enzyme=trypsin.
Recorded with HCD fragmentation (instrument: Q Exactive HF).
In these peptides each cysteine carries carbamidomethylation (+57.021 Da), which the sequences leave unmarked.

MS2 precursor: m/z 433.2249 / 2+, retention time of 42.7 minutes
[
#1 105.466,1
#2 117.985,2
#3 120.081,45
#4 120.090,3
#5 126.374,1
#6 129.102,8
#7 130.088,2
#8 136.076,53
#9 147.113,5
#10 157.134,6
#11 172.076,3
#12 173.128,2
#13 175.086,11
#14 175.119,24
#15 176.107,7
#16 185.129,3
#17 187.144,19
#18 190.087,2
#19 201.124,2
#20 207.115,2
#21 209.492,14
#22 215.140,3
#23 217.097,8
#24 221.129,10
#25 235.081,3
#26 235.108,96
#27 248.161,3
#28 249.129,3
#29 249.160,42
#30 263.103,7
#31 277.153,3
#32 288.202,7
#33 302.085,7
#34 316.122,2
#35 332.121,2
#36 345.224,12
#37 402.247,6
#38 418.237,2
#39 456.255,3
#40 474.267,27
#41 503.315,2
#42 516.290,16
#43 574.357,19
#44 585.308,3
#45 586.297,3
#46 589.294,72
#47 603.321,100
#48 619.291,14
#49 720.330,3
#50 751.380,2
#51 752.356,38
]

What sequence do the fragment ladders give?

Precursor: m/z 433.2249; charge: 2+; neutral mass: 864.435 Da.

From a start of water plus a proton (19.018), the y ions read from the C-terminal end:
y1 175.119: +156.101 = R
y2 288.202: +113.083 = L/I
y3 345.224: +57.022 = G
y4 474.267: +129.043 = E
y5 589.294: +115.027 = D
y6 752.356: +163.062 = Y
The whole peptide (MH+) lies 113.09 above the last y ion, matching L/I

We match the spectrum to LYDEGIR, calculated mass 864.434 Da. Caveat: nothing in these steps tells L from I.

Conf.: confident, 99%
Peak annotations: {"136.076": "immonium Y", "175.119": "y1", "249.160": "a2", "277.153": "b2", "288.202": "y2", "345.224": "y3", "456.255": "y4-H2O", "474.267": "y4", "589.294": "y5", "752.356": "y6"}